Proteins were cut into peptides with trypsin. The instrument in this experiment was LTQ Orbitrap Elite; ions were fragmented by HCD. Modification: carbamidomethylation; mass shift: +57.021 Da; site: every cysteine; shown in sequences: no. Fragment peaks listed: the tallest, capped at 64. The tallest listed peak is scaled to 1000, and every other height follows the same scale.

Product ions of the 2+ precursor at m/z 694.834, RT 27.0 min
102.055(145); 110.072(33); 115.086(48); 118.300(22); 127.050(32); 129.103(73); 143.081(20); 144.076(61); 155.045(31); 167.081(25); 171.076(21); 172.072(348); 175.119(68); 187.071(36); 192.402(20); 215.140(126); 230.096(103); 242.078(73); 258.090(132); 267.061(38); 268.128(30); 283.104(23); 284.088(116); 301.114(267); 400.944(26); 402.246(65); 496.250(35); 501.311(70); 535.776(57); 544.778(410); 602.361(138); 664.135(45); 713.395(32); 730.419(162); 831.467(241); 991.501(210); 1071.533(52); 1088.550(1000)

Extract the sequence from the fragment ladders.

At charge 2+, a precursor m/z of 694.834 gives a neutral mass of 1387.653 Da.

Beginning at water plus a proton (19.018), read the y ions from the C-terminus:
y1 175.119: +156.101 = R
y3 402.246: +227.127 = tentatively A + R, or L/I + N, or Q + V, order unknown
y4 501.311: +99.065 = V
y5 602.361: +101.050 = T
y6 730.419: +128.058 = Q
y7 831.467: +101.048 = T
y8 991.501: +160.034 = C(+57.02)
y9 1088.550: +97.049 = P
Whole peptide (MH+) minus the last y ion: 300.11 = tentatively H + Y, or N + W, order unknown

b-ion ladder, read starting at the N-terminus, from a single proton (1.007):
b2 172.072: +171.065 = tentatively G + N, order unknown
b3 301.114: +129.042 = E

The steps fix <gap 171.065>EPCTQTV<gap 227.127>R, where a mass stands for residues that they leave open.

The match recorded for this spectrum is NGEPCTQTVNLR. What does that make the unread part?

The gap of 171.065 is NG, calculated 171.064.
The gap of 227.127 is NL, calculated 227.127.
Peptide mass: 1387.651 Da (calculated).

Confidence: confident
Peak annotations: 102.055 is imm. E | 144.076 is a2 | 155.045 is b2-NH3 | 172.072 is b2 | 175.119 is y1 | 187.071 is GE internal | 230.096 is PC-CO internal | 258.090 is PC internal | 283.104 is b3-H2O | 284.088 is b3-NH3 | 301.114 is b3 | 402.246 is y3 | 496.250 is y8^2+ | 501.311 is y4 | 535.776 is y9-H2O^2+ | 544.778 is y9^2+ | 602.361 is y5 | 713.395 is y6-NH3 | 730.419 is y6 | 831.467 is y7 | 991.501 is y8 | 1071.533 is y9-NH3 | 1088.550 is y9